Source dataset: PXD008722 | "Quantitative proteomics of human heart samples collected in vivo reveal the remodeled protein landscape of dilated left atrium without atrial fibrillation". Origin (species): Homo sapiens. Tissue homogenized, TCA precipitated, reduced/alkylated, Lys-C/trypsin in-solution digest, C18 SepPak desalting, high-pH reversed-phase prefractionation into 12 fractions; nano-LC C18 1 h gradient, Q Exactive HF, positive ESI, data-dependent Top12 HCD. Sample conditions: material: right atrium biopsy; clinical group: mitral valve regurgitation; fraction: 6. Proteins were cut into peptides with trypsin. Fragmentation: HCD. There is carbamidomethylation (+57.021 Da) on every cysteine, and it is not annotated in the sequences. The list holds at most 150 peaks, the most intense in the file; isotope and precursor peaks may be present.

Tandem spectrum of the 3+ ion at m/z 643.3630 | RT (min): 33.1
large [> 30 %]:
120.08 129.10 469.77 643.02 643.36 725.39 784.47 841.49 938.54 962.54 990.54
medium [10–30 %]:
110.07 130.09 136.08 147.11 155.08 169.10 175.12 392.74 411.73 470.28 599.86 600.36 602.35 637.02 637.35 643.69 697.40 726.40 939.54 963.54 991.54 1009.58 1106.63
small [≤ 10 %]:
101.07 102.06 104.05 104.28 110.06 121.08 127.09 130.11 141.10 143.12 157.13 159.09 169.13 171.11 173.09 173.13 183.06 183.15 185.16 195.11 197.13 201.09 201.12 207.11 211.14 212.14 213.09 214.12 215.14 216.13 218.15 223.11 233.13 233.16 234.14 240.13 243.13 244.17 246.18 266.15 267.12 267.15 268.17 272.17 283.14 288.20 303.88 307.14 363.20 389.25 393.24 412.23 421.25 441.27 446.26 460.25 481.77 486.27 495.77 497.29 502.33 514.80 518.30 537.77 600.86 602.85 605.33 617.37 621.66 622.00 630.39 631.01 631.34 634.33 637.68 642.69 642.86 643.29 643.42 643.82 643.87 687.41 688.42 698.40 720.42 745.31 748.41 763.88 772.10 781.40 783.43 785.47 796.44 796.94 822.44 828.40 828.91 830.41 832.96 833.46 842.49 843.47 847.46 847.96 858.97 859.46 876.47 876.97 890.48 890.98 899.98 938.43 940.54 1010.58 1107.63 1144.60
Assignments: 175.12 = y1 +R; 288.20 = y2 +L; 389.25 = y3 +T; 502.33 = y4 +L; 630.39 = y5 +Q; 687.41 = y6 +G; 784.47 = y7 +P; 392.74 = y7^2; 841.49 = y8 +G; 421.25 = y8^2; 938.54 = y9 +P; 469.77 = y9^2; 1009.58 = y10 +A; 1106.63 = y11 +P; 602.35 = y12^2 +P; 843.47 = y17^2; 243.13 = b2 +LQ(deam); 486.27 = b4 +SR; 725.39 = b7 +PAA; 363.20 = b7^2; 822.44 = b8 +P; 411.73 = b8^2; 460.25 = b9^2 +P; 990.54 = b10 +A; 495.77 = b10^2; 1144.60 = b12 +PG; 215.14 = a2; 697.40 = a7; 962.54 = a10; 643.36 = p^3; 127.09 = internal-PG-CO; 141.10 = internal-PA-CO; 155.08 = internal-PG; 169.10 = internal-PA; 195.11 = internal-PP; 240.13 = internal-PAA; 266.15 = internal-APP; 283.14 = internal-PGQ; 412.23 = internal-SRPA; 101.07 = immonium Q; 267.15 = internal-APP isotope; 393.24 = y7^2 isotope; 470.28 = y9^2 isotope; 602.85 = y12^2 isotope; 643.69 = p^3 isotope; 688.42 = y6 isotope; 698.40 = a7 isotope; 726.40 = b7 isotope; 785.47 = y7 isotope; 842.49 = y8 isotope; 939.54 = y9 isotope; 940.54 = y9 2nd isotope; 963.54 = a10 isotope; 991.54 = b10 isotope; 1010.58 = y10 isotope; 1107.63 = y11 isotope
Peptide call: LQ(deam)SRPAAPPAPGPGQLTLR
Confidence: secure
Alternatives: -
Precursor mass error: +1.7 ppm | Share of listed intensity explained: 58% | Cleavages seen: 14 of 18 | Protein: Synaptic vesicle membrane protein VAT-1 homolog (VAT1, Q99536) | Organism: Homo sapiens | Order not shown by the fragments: L1-Q2, S3-R4, P5-A7